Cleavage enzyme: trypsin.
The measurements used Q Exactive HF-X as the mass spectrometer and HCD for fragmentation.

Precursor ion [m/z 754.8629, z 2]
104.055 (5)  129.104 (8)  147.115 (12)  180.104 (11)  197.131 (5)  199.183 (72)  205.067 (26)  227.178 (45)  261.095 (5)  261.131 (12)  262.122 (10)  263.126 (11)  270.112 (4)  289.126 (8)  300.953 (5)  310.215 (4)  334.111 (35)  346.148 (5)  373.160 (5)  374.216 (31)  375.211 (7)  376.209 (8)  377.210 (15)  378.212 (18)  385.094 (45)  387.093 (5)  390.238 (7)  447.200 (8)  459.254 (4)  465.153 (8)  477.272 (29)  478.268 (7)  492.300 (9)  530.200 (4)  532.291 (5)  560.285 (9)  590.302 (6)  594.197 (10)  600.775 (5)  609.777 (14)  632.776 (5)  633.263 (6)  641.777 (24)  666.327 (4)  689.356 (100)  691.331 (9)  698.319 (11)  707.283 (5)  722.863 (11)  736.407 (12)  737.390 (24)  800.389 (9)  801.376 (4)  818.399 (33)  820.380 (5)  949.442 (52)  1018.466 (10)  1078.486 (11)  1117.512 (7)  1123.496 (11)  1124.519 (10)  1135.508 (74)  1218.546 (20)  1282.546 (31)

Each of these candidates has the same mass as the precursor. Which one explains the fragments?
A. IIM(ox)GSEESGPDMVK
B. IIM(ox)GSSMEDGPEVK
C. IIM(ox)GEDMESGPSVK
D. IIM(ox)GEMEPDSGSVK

Result: D, IIM(ox)GEMEPDSGSVK. Compare the matched b and y ions: 8 for A, 8 for B, 10 for C and 14 for D.

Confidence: 99%
Identified fragments:
m/z 689.356: y7
m/z 1135.508: y11
m/z 199.183: a2
m/z 949.442: y9
m/z 227.178: b2
m/z 334.111: internal-M(ox)GE
m/z 818.399: y8
m/z 374.216: b3
m/z 1282.546: y12
m/z 477.272: y5
m/z 205.067: internal-M(ox)G
m/z 641.777: y12++
m/z 1218.546: y12-CH4SO
m/z 609.777: y12-CH4SO++
m/z 147.115: y1
m/z 261.131: internal-IM(ox)
m/z 722.863: parent-CH4SO++
m/z 698.319: y13++
m/z 1078.486: y10
m/z 560.285: b5
m/z 691.331: b6
m/z 800.389: y8-H2O
m/z 465.153: internal-M(ox)GEM
m/z 447.200: internal-IM(ox)GE
m/z 129.104: y1-H2O
m/z 390.238: y4
m/z 633.263: y12-NH3++
m/z 261.095: internal-EM
m/z 104.055: Imm-M
m/z 632.776: y12-H2O++
m/z 310.215: b3-CH4SO
m/z 801.376: y8-NH3